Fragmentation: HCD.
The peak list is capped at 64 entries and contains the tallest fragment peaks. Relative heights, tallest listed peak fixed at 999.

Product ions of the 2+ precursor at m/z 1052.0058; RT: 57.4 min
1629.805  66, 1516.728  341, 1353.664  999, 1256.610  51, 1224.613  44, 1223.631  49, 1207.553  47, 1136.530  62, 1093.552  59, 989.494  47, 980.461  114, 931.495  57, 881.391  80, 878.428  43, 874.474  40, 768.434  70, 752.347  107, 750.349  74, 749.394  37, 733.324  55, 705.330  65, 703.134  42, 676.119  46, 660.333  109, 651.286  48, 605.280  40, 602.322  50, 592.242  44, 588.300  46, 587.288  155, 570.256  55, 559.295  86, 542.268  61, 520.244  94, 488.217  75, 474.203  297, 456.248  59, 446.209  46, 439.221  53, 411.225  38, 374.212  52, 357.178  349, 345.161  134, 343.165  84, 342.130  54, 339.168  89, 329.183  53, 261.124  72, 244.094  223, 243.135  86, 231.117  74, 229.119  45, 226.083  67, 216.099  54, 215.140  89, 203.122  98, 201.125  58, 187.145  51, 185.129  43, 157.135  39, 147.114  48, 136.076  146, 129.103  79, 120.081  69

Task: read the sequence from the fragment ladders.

Precursor: m/z 1052.0058; charge: 2+; neutral mass: 2101.997 Da.

y series from the C-terminal end, starting value H2O + H+ (19.018):
y1 147.114: +128.096 = K
y? 605.280: +458.166 = an open gap
y? 752.347: +147.067 = F
y? 881.391: +129.044 = E
y? 980.461: +99.070 = V
y? 1093.552: +113.091 = L/I
y? 1256.610: +163.058 = Y
y? 1353.664: +97.054 = P
y? 1516.728: +163.064 = Y
y? 1629.805: +113.077 = L/I
Subtracting the last y ion from MH+: 473.20 = an open gap

b-ion ladder, read starting at the N-terminus, from a single proton (1.007):
b2 231.117: +230.110 = a gap that could be E + T, or M + V
b3 345.161: +114.044 = N
b4 474.203: +129.042 = E
b5 587.288: +113.085 = L/I
b6 750.349: +163.061 = Y

From these steps alone: <230.110>NELYPYLVEF<458.166>K. L is written for L/I.

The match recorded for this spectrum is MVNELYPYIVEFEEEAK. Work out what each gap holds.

Gap 230.110 -> MV (230.109)
Gap 458.166 -> EEEA (458.165)
Peptide mass: 2101.992 Da (calculated).

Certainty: confident, 99%
Identified fragments: 120.081 Imm-F, 129.103 y(1)-H2O+, 136.076 Imm-Y, 147.114 y(1)+, 201.125 y(2)-NH3+, 203.122 a(2)+, 215.140 int(EL-CO), 216.099 int(NE-CO), 226.083 int(NE-H2O), 229.119 int(VE), 231.117 b(2)+, 243.135 int(EL), 244.094 int(NE), 261.124 int(YP), 329.183 y(3)-H2O+, 339.168 int(NEL-H2O), 343.165 int(VNE), 345.161 b(3)+, 357.178 int(NEL), 374.212 int(LYP), 446.209 a(4)+, 456.248 int(VNEL), 474.203 b(4)+, 520.244 int(NELY), 559.295 a(5)+, 570.256 b(5)-NH3+, 587.288 b(5)+, 602.322 int(PYIVE), 605.280 y(5)+, 733.324 b(6)-NH3+, 749.394 int(PYIVEF), 750.349 b(6)+, 752.347 y(6)+, 881.391 y(7)+, 980.461 y(8)+, 1093.552 y(9)+, 1256.610 y(10)+, 1353.664 y(11)+, 1516.728 y(12)+, 1629.805 y(13)+